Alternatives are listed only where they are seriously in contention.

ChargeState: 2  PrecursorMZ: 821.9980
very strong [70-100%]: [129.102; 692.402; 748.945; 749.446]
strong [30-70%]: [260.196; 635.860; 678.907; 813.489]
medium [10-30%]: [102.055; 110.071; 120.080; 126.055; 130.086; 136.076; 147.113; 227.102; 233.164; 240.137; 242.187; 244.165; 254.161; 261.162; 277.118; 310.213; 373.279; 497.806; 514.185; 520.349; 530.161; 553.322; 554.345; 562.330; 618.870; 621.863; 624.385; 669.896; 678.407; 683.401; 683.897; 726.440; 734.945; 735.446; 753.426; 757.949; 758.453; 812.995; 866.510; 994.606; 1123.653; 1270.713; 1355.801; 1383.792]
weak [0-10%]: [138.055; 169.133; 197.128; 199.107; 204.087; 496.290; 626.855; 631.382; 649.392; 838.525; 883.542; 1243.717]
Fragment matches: y1 at 147.11 | y2 at 260.20 | y3 at 373.28 | y4 at 520.35 | y5 at 649.39 | b2 at 254.16 | b4 at 496.29 | b5 at 624.39 | b6 at 753.43 | b7 at 866.51 | b8 at 994.61 | b8(2+) at 497.81 | b9 at 1123.65 | b9(2+) at 562.33 | b10 at 1270.71 | b10(2+) at 635.86 | b11 at 1383.79 | b11(2+) at 692.40 | b12(2+) at 748.95 | y1-H2O at 129.10 | y1-NH3 at 130.09 | y2-H2O at 242.19 | y5-H2O at 631.38 | b9-H2O(2+) at 553.32 | b10-H2O(2+) at 626.86 | b11-H2O(2+) at 683.40 | b11-NH3(2+) at 683.90 | a11 at 1355.80 | precursor-H2O(2+) at 813.00 | precursor-NH3(2+) at 813.49 | EF internal at 277.12 | immonium E at 102.06 | immonium F at 120.08 | b12(2+) M+1 at 749.45
Possible sequences:
#1 PREIKEIKEFLLK, probability 99%
Organism: Diaphorina citri | Neutral mass: 1641.981 Da | Order taken from the database: P1-R2, E3-I4

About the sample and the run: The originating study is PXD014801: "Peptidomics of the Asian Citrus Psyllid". The sample was prepared from Diaphorina citri. Protease treatment was omitted before the peptides were measured. Instrument = Orbitrap Fusion Lumos.